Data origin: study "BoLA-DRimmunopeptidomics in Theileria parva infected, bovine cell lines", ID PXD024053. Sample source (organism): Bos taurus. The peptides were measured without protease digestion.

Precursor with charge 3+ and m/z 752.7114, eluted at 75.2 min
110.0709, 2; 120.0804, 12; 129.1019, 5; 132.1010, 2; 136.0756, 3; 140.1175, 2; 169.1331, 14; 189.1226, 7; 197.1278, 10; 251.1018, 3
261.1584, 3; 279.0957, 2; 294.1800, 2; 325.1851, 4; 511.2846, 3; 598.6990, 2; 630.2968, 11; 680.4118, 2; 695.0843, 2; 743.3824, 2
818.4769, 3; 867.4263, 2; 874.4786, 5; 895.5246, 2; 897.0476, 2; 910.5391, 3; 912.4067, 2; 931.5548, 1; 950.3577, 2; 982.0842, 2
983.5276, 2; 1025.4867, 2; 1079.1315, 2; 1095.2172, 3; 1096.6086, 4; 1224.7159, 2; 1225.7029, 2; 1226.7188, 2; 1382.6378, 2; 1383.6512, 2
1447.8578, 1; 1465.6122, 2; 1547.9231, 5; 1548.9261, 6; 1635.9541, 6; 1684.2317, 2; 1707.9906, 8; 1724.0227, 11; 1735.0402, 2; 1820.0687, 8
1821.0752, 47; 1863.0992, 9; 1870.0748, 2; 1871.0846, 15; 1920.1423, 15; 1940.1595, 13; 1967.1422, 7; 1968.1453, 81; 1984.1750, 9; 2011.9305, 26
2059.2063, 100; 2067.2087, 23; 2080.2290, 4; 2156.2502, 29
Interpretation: DYIDKYNIELDPRFNDIL
Probability correct: 90%
Modified residues: none
Chemical formula: C103H154N24O33
Precursor mass error: +0.6 ppm
Explained intensity: 11%
Bond coverage: 6 of 17
Source protein: Casein kinase II subunit alpha (CSNK2A1, P68399)
Position in protein: 256-273
Peaks accounted for: b16 2011.9305; imm F 120.0804; y7 874.4786; a2 251.1018; imm Y 136.0756; b11+i 1383.6512; b11 1382.6378; b2 279.0957; y1 132.1010; b7 912.4067; b8 1025.4867
Apparently also in the isolation window: VPPVQVSPLIKLGRYSALFLG, 3+, precursor 752.12. Ions: y2 189.1226; b2 197.1278; b3 294.1800; y9 983.5276; y10 1096.6086; y14 1547.9231